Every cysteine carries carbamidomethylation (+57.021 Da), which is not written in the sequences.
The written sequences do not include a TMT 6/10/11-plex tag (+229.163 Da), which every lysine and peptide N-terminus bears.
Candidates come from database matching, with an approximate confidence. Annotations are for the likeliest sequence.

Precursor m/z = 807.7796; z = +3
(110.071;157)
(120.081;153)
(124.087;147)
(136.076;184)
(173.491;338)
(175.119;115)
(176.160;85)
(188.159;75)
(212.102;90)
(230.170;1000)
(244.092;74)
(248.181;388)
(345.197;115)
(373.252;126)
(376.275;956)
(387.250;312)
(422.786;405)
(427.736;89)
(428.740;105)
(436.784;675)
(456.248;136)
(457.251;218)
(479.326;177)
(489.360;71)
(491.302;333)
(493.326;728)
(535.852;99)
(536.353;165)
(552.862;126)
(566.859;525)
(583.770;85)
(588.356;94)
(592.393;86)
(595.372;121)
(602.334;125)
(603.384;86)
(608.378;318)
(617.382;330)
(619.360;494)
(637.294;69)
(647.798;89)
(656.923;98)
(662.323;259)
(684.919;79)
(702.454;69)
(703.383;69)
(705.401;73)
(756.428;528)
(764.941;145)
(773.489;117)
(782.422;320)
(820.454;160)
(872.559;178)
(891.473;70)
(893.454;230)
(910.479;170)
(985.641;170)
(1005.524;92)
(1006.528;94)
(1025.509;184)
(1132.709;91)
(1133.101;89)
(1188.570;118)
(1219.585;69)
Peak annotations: 376.28 y(1), 491.30 y(2), 619.36 y(3), 782.42 y(4), 910.48 y(5), 1025.51 y(6), 1188.57 y(7), 345.20 b(1), 702.45 b(2), 773.49 b(3), 387.25 b(3)++, 872.56 b(4), 436.78 b(4)++, 985.64 b(5), 493.33 b(5)++, 1132.71 b(6), 566.86 b(6)++, 617.38 b(7)++, 756.43 b(9)++, 820.45 b(10)++, 602.33 y(3)-NH3, 893.45 y(5)-NH3, 608.38 b(7)-H2O++, 244.09 internal DQ, 120.08 immonium F, 136.08 immonium Y, 230.17 whole tag
First choice: DKAVLFTYDQYQDK
Assignment confidence: secure
Elemental formula: C103[13C]12H176N21[15N]3O32
Theoretical neutral mass: 2420.3196 Da
Matched intensity: 64%
Residues the ladder does not order: none

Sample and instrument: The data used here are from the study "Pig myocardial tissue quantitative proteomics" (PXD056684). In terms of species, the sample is from Sus scrofa domesticus. Sample details: strain: Large White; material: myocardial tissue. Digest: trypsin. Instrument = Orbitrap Fusion; fragmentation = HCD.